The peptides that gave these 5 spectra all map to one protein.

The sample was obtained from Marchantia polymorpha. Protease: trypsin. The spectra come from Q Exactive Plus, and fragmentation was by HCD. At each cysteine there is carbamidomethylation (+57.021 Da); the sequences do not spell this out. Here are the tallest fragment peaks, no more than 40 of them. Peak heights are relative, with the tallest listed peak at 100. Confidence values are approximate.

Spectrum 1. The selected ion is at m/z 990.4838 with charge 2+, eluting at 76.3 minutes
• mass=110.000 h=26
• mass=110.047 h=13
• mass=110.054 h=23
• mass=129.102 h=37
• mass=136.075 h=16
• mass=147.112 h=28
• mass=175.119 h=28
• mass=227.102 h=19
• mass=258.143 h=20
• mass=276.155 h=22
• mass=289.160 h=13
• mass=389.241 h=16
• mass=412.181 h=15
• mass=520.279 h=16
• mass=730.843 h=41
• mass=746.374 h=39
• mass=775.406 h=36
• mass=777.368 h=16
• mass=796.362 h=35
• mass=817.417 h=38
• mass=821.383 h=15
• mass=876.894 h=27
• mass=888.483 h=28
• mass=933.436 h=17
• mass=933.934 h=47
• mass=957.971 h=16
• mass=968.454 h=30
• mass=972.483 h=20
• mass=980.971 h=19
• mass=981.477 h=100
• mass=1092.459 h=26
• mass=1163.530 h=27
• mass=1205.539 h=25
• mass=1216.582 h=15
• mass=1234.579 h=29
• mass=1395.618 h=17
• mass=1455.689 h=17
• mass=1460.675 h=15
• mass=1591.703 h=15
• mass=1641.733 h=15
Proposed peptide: LPQGEHLLCDAPEMIEK, probability 0.99
What each peak is: 147.11 y1+, 276.16 y2+, 389.24 y3+, 520.28 y4+, 746.37 y6+, 817.42 y7+, 1092.46 y9+, 1205.54 y10+, 1455.69 y12+, 1641.73 y14+, 821.38 y14++, 933.93 y16++, 775.41 b7+, 888.48 b8+, 1163.53 b10+, 1234.58 b11+, 1460.68 b13+, 730.84 b13++, 1591.70 b14+, 796.36 b14++, 129.10 y1-H2O+, 258.14 y2-H2O+, 876.89 y15-NH3++, 1216.58 b11-H2O+, 981.48 precursor-H2O++, 227.10 int PE, 412.18 int PQGE

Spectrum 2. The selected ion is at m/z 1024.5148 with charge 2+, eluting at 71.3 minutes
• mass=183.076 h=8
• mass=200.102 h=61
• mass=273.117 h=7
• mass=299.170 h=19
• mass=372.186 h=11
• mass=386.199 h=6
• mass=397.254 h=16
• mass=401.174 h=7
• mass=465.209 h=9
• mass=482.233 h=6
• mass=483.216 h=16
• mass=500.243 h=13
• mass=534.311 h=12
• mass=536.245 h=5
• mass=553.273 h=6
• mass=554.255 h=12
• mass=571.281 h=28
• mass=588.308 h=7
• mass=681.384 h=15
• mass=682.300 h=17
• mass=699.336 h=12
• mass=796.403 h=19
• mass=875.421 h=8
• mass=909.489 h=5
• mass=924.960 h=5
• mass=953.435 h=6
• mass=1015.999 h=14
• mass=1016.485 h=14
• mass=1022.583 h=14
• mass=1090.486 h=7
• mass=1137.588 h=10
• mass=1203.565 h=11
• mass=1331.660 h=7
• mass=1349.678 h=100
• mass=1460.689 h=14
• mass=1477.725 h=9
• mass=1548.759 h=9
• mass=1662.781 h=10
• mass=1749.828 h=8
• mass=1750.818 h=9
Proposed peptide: AQVSNAQPDDLIDFHHLK, probability 0.99
What each peak is: 397.25 y3+, 534.31 y4+, 681.38 y5+, 909.49 y7+, 1022.58 y8+, 1137.59 y9+, 1349.68 y11+, 1477.73 y12+, 1548.76 y13+, 1662.78 y14+, 1749.83 y15+, 875.42 y15++, 924.96 y16++, 200.10 b2+, 299.17 b3+, 386.20 b4+, 500.24 b5+, 571.28 b6+, 699.34 b7+, 796.40 b8+, 1331.66 y11-H2O+, 1460.69 y12-NH3+, 183.08 b2-NH3+, 482.23 b5-H2O+, 483.22 b5-NH3+, 553.27 b6-H2O+, 554.26 b6-NH3+, 682.30 b7-NH3+, 1016.00 precursor-NH3++, 273.12 int SNA, 372.19 int VSNA, 401.17 int SNAQ, 1750.82 y15+ M+1

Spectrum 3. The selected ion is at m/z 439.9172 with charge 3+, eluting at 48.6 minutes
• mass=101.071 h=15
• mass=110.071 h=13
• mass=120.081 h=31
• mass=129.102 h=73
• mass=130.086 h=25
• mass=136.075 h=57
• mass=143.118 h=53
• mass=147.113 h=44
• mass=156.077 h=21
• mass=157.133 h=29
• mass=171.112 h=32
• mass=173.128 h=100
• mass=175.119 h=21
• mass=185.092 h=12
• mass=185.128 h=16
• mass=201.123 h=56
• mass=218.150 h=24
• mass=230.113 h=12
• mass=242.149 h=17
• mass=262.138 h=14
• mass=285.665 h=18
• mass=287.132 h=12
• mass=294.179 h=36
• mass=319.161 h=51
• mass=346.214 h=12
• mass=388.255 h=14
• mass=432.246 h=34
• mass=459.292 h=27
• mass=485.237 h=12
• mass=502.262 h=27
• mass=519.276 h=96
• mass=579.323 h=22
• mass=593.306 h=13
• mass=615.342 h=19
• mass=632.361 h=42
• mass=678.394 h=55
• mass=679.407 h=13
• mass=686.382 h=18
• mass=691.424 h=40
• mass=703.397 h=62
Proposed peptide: SKTQGIALSLGDK, probability 0.99
What each peak is: 147.11 y1+, 262.14 y2+, 319.16 y3+, 432.25 y4+, 519.28 y5+, 632.36 y6+, 703.40 y7+, 502.26 b5+, 615.34 b6+, 686.38 b7+, 129.10 y1-H2O+, 130.09 y1-NH3+, 485.24 b5-NH3+, 242.15 int GIA, 287.13 int TQG, 101.07 Q immonium

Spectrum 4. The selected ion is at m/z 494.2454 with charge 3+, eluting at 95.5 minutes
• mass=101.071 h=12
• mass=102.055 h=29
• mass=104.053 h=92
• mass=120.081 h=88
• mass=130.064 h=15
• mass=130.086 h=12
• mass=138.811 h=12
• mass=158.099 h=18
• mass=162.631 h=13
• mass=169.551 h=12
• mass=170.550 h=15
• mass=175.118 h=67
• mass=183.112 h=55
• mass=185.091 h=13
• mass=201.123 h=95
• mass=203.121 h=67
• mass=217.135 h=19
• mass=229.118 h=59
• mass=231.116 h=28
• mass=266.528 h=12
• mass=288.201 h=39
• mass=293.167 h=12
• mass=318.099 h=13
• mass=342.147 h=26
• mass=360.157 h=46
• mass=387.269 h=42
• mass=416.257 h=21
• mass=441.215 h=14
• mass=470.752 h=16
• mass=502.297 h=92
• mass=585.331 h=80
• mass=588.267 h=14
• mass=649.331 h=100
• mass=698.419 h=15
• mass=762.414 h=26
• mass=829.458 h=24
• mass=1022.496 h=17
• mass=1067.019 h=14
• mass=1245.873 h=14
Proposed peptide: EVMVEMIM[Oxidation]DVLR, probability 0.99
What each peak is: 175.12 y1+, 288.20 y2+, 387.27 y3+, 502.30 y4+, 649.33 y5+, 762.41 y6+, 1022.50 y8+, 229.12 b2+, 360.16 b3+, 588.27 b5+, 585.33 y5-CH4SO+, 698.42 y6-CH4SO+, 829.46 y7-CH4SO+, 342.15 b3-H2O+, 441.22 b4-H2O+, 102.06 a1+, 201.12 a2+, 203.12 int VM-CO, 231.12 int VM, 104.05 M immonium

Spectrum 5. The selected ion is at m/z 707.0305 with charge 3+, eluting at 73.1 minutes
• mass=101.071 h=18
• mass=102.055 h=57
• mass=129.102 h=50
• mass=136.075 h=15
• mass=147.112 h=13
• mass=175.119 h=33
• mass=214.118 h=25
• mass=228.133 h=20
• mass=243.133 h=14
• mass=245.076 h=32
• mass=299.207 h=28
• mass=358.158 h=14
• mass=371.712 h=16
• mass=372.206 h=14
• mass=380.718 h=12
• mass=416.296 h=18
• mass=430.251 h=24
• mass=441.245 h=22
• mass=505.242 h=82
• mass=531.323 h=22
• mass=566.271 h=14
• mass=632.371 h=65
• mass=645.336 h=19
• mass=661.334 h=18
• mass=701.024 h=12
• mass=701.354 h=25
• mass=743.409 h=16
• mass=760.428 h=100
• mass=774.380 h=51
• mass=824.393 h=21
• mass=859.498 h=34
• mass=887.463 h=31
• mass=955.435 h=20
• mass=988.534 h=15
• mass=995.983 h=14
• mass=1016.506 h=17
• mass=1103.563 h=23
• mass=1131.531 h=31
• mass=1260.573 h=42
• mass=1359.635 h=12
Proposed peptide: KGMSQLELEDEVQTDLKR, probability 0.99
What each peak is: 175.12 y1+, 416.30 y3+, 531.32 y4+, 632.37 y5+, 760.43 y6+, 380.72 y6++, 859.50 y7+, 430.25 y7++, 988.53 y8+, 1103.56 y9+, 995.98 y17++, 645.34 b6+, 774.38 b7+, 887.46 b8+, 1016.51 b9+, 1131.53 b10+, 566.27 b10++, 1260.57 b11+, 1359.64 b12+, 743.41 y6-NH3+, 371.71 y6-H2O++, 372.21 y6-NH3++, 701.02 precursor-H2O+++, 701.35 precursor-NH3+++, 228.13 int VQ, 243.13 int LE, 245.08 int ED, 358.16 int LED, 101.07 Q immonium, 102.06 E immonium

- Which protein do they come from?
  Coatomer subunit beta (AXG93_369s1130, A0A176VSJ2).

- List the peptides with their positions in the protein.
  LPQGEHLLCDAPEMIEK (161-177), EVMVEMIMDVLR (312-323), AQVSNAQPDDLIDFHHLK (669-686), KGMSQLELEDEVQTDLKR (689-706), SKTQGIALSLGDK (934-946).

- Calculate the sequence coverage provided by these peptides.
  8% coverage, from 78 of 953 residues.